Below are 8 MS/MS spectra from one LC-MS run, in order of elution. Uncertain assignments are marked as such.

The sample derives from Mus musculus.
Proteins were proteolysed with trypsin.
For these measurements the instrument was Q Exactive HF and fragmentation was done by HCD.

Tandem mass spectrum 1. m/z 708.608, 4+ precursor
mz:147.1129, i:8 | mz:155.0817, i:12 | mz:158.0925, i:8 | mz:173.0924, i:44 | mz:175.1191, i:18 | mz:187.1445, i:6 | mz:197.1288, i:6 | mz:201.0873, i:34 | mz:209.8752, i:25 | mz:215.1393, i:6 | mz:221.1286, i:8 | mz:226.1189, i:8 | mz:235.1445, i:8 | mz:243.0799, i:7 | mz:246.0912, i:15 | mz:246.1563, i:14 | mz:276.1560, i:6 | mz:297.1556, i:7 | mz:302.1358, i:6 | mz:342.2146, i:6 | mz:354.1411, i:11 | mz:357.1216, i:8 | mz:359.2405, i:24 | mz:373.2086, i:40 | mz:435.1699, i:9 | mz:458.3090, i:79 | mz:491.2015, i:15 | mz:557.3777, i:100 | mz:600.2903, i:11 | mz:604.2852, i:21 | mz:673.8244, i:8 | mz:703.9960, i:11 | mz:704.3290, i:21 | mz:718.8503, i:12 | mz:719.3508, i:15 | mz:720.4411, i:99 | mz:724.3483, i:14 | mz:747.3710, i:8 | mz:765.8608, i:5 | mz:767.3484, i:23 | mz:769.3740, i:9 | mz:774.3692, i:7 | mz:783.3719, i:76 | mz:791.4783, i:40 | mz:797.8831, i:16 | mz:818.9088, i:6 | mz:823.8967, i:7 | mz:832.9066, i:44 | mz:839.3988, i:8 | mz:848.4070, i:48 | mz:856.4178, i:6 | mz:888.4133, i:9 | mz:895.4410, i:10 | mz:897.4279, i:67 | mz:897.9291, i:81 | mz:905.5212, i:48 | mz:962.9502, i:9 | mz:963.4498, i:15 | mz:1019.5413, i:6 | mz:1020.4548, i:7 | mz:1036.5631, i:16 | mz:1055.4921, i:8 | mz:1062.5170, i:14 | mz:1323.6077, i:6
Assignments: y1-NH3 (158.09), int AE-CO (173.09), y1 (175.12), int AE (201.09), int PQ (226.12), int MN (246.09), y2 (246.16), int PQA (297.16), y3-NH3 (342.21), b3 (354.14), y3 (359.24), y4 (458.31), b4 (491.20), y5 (557.38), b5 (604.29), b19³⁺ (704.00), b19³⁺ 13C (704.33), b13²⁺ (718.85), b13²⁺ 13C (719.35), y6 (720.44), b6 (767.35), b14-H2O²⁺ (774.37), b14²⁺ (783.37), y7 (791.48), b15-H2O²⁺ (823.90), b15²⁺ (832.91), b7 (895.44), b16²⁺ (897.43), b16²⁺ 13C (897.93), y8 (905.52), b17²⁺ (962.95), b17²⁺ 13C (963.45), y9-NH3 (1019.54), y9 (1036.56), b19²⁺ (1055.49)
First choice: SEHHLYKPQASSAEVEMNAYVVLAR at M+2 (prob. 99%)
Share of listed intensity explained: 76% | Cleavages seen: 17 of 24 | Residues the ladder does not order: S1-H3, P8-A13

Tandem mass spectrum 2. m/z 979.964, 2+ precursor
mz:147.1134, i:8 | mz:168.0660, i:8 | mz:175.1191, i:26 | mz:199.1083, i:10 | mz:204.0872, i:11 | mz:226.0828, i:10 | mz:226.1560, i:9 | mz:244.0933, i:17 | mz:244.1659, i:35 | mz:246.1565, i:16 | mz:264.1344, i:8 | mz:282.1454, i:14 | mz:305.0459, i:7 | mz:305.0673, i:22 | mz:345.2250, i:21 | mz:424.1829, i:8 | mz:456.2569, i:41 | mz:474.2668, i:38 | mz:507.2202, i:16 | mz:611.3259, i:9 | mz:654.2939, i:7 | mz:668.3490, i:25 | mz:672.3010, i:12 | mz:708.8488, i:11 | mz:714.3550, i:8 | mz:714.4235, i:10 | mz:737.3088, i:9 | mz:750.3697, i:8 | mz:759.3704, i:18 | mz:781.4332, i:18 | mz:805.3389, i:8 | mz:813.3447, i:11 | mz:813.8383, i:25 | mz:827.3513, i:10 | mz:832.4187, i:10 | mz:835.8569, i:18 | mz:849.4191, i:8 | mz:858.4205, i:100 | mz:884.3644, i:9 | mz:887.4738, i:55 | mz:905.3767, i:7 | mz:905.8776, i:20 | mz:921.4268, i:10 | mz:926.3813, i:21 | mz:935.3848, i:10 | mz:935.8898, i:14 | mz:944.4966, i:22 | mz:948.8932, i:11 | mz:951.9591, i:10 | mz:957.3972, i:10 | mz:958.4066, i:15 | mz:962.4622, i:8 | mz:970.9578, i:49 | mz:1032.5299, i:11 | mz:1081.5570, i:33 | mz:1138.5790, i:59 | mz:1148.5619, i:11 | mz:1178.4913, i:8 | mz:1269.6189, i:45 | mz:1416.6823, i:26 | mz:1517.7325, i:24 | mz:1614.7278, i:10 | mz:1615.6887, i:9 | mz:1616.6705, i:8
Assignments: y1 (175.12), int PT (199.11), b2-H2O (226.08), b2 (244.09), y2 (246.16), y3 (345.23), b4-H2O (424.18), y4-H2O (456.26), y4 (474.27), y5 (668.35), b6-H2O (672.30), y11²⁺ (708.85), y12-H2O²⁺ (750.37), y12²⁺ (759.37), y6 (781.43), y14-H2O²⁺ (849.42), y14²⁺ (858.42), y7 (944.50), parent-H2O²⁺ (970.96), y8 (1081.56), y9 (1138.58), b10 (1178.49), y10 (1269.62), y11 (1416.68), y12 (1517.73)
First choice: ENPTTFMGHYLH(cam)EVAR (prob. 75%); none of these (prob. 25%)

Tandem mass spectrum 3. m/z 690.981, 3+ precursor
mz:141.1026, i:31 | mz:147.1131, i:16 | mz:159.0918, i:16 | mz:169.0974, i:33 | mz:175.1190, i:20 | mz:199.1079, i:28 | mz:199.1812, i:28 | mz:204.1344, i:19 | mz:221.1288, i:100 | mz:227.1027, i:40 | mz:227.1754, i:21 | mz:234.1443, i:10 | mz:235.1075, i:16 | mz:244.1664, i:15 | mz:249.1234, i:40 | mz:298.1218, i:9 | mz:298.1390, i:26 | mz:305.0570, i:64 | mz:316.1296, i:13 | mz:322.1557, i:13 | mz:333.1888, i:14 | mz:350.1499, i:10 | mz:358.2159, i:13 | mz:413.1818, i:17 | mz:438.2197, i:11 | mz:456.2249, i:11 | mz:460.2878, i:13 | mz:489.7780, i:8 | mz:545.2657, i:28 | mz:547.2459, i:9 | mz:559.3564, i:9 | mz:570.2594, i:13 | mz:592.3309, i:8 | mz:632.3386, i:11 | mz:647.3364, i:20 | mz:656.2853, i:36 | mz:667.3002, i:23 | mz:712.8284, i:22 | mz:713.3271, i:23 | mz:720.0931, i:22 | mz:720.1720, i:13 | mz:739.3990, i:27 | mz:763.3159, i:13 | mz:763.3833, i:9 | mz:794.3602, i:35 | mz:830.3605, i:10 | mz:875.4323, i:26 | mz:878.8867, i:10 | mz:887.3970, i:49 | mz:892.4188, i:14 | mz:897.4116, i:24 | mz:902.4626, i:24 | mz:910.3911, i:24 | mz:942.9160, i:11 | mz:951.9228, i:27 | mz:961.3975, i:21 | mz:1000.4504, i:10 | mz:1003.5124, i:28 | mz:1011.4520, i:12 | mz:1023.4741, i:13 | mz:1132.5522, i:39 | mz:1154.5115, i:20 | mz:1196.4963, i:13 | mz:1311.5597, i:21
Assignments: -
First choice: not identified

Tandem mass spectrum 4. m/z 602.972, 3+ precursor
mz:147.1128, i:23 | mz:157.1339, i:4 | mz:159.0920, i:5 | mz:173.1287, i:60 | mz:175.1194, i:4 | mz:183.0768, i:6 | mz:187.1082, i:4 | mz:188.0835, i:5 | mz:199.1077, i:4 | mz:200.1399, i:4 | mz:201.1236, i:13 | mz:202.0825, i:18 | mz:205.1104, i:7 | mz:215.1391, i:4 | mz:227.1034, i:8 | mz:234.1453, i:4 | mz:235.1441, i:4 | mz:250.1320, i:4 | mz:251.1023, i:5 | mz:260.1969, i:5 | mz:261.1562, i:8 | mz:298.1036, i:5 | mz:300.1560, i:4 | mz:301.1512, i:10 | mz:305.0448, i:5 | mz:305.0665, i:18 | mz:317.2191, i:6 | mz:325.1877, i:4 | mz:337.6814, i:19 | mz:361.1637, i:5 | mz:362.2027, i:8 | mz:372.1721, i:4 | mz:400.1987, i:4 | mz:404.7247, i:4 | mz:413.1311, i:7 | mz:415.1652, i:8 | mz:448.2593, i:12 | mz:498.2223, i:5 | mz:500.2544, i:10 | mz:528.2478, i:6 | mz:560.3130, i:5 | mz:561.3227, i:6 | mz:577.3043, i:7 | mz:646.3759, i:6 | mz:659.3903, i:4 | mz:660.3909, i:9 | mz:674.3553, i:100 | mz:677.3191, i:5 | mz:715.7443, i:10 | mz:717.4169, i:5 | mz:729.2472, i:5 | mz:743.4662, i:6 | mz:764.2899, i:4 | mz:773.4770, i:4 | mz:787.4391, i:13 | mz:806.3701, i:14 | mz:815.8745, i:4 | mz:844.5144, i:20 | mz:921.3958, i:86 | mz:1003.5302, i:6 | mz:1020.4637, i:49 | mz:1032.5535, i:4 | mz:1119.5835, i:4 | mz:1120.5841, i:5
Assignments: y1 (147.11), int PE-CO (199.11), int PE (227.10), a2 (251.10), y2 (260.20), y3 (317.22), y6²⁺ (337.68), int PEMG (415.17), y4 (448.26), int PEMGI (528.25), y5 (577.30), y6 (674.36), y7 (787.44), b6 (806.37), b7 (921.40), b8 (1020.46)
First choice: DYRLEEDVLPEMGIK (prob. 99%)
Share of listed intensity explained: 51% | Cleavages seen: 9 of 14 | Residues the ladder does not order: D1-E6

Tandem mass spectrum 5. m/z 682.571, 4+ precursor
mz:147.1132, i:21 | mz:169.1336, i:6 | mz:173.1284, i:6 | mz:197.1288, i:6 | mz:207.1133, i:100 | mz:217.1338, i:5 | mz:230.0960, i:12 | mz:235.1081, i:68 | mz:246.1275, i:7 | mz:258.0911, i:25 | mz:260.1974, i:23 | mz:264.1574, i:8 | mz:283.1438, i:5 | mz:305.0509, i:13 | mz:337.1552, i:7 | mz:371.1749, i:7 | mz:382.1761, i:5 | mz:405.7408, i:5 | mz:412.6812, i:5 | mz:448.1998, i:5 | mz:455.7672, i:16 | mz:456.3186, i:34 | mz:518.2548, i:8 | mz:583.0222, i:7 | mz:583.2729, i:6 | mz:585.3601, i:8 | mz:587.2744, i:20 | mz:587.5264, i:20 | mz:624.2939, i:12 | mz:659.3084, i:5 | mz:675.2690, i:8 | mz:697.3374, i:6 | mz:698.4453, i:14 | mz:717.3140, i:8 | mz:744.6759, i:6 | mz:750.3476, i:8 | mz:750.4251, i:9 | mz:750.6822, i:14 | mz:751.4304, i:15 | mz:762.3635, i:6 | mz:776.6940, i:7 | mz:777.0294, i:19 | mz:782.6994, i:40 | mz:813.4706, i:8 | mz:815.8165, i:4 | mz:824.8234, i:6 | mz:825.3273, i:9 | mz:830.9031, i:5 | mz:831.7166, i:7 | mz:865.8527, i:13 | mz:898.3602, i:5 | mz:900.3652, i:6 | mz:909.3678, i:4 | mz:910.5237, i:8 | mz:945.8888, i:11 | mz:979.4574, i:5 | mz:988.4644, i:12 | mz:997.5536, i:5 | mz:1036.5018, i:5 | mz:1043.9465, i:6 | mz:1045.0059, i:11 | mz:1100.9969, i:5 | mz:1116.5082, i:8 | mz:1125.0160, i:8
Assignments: y1 (147.11), int PV-CO (169.13), int PV (197.13), a2 (207.11), int PC(cam)-CO (230.10), b2 (235.11), int PC(cam) (258.09), y2 (260.20), int PC(cam)I (371.17), b3 (382.18), y8²⁺ (455.77), y4 (456.32), y5 (585.36), y21⁴⁺ (587.27), y21⁴⁺ 13C (587.53), y18³⁺ (659.31), y6 (698.45), y20³⁺ (750.35), y20³⁺ 13C (750.68), y21³⁺ (782.70), y7 (813.47), y22³⁺ (831.72), b15²⁺ (865.85), b16-H2O²⁺ (900.37), b16²⁺ (909.37), y8 (910.52), y18-H2O²⁺ (979.46), y18²⁺ (988.46), y9 (997.55), y19-NH3²⁺ (1036.50), y19²⁺ (1045.01), y20-NH3²⁺ (1116.51), y20²⁺ (1125.02)
First choice: AYFPC(cam)IGC(cam)VHAISTDSPDLEPVLK + a potassium ion in place of a proton (+37.956 Da) (site open) (prob. 90%)

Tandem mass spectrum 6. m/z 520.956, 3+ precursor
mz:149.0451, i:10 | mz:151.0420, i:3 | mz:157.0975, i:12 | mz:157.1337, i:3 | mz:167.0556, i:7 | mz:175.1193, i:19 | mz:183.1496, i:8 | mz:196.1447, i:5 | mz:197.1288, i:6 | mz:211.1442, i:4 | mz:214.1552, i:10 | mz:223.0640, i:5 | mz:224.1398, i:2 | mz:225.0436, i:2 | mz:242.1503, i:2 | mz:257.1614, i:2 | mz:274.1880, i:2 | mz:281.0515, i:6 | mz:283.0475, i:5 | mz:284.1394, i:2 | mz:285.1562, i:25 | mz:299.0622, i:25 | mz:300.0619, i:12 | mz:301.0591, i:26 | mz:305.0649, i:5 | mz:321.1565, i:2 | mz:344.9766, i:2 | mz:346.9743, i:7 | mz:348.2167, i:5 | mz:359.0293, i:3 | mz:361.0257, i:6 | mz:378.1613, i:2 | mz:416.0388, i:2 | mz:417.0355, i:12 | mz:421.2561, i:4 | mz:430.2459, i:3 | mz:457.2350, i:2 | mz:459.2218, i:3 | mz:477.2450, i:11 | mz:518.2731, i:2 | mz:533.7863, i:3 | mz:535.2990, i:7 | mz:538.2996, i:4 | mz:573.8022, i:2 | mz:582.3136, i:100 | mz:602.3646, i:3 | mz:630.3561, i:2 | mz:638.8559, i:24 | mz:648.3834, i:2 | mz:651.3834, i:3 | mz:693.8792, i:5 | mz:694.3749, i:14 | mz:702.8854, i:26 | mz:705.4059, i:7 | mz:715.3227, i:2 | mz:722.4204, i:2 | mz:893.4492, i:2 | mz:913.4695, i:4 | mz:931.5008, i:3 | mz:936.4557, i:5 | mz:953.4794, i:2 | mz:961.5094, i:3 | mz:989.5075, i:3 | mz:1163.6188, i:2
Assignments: b2 (157.10), y1 (175.12), int IP-CO (183.15), int IP (211.14), int QI-CO (214.16), int QI (242.15), a3 (257.16), y2 (274.19), b3 (285.16), y3 (421.26), int PLPE(na) (459.22), y8²⁺ (477.25), y4-NH3 (518.27), y9²⁺ (533.79), y4 (535.30), y10-NH3²⁺ (573.80), y10²⁺ (582.31), y11²⁺ (638.86), y5 (648.38), y12-H2O²⁺ (693.88), y12-NH3²⁺ (694.37), y12²⁺ (702.89), y6 (705.41), b9 (913.47), y8-NH3 (936.46), y8 (953.48), y10 (1163.62)
First choice: GVQIPLPEGINFVR, carrying a sodium ion in place of a proton (+21.982 Da) at an undetermined site (prob. 90%)

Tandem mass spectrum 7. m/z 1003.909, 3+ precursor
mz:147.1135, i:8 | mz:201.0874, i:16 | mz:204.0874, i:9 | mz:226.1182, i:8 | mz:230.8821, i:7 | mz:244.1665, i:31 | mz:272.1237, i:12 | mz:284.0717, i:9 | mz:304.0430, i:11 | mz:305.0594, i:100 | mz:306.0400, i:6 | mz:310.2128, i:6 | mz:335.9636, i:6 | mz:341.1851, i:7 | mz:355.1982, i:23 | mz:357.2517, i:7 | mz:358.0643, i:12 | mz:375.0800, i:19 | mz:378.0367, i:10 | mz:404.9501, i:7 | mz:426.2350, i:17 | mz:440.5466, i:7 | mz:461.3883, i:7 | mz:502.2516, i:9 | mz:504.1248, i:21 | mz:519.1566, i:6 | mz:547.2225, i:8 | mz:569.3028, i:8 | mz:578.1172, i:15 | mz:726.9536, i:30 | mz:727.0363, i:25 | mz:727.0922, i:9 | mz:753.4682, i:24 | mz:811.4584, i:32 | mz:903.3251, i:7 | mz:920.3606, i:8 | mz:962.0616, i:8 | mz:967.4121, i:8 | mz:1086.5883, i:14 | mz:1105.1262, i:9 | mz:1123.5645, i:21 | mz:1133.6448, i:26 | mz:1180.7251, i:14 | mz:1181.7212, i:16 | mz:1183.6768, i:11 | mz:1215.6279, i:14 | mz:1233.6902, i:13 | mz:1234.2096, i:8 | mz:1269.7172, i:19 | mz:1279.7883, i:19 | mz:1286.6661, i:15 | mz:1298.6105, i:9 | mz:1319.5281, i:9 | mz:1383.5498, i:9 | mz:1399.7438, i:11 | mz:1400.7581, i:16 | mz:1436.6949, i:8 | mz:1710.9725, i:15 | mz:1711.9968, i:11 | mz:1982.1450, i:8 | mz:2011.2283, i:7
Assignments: y1 (147.11), y6 (753.47), y17²⁺ (962.06), b12 (1086.59), y20²⁺ (1105.13), y21²⁺ (1133.64), y10 (1180.73), y10 13C (1181.72), y23²⁺ (1233.69), y11 (1279.79), y15 (1710.97)
First choice: VSITAATVGQSAVLSC(cam)AIVGTLRPPIIWK at M+1 (prob. 90%)
Share of listed intensity explained: 19% | Cleavages seen: 9 of 28 | Residues the ladder does not order: V1-A6, T7-V8, Q10-A12, V13-L14, S15-I18, G20-R23, P24-W28

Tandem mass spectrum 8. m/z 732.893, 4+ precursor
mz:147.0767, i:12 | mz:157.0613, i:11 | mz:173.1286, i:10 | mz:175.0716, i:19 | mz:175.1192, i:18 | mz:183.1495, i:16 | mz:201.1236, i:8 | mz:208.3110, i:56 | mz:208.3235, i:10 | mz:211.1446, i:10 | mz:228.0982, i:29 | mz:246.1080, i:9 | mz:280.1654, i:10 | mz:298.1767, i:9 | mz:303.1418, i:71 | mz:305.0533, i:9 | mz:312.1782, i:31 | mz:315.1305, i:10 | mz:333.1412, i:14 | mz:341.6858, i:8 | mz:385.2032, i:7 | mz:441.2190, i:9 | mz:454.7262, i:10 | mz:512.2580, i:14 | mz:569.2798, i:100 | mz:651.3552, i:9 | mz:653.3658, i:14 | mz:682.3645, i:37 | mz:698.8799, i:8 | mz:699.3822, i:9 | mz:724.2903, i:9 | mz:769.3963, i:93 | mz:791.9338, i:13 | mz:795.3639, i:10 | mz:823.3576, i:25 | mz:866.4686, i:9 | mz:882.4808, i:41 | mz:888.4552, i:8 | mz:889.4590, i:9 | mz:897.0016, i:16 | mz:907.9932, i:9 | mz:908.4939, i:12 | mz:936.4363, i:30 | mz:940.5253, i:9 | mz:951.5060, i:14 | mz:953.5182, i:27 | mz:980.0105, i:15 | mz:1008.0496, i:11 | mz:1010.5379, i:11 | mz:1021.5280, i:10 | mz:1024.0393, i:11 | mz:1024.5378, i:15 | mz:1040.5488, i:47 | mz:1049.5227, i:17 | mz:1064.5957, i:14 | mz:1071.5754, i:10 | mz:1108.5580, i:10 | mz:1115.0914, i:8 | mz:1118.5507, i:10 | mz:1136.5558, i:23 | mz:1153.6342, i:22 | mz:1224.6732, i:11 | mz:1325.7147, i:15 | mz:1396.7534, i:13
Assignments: -
First choice: no confident match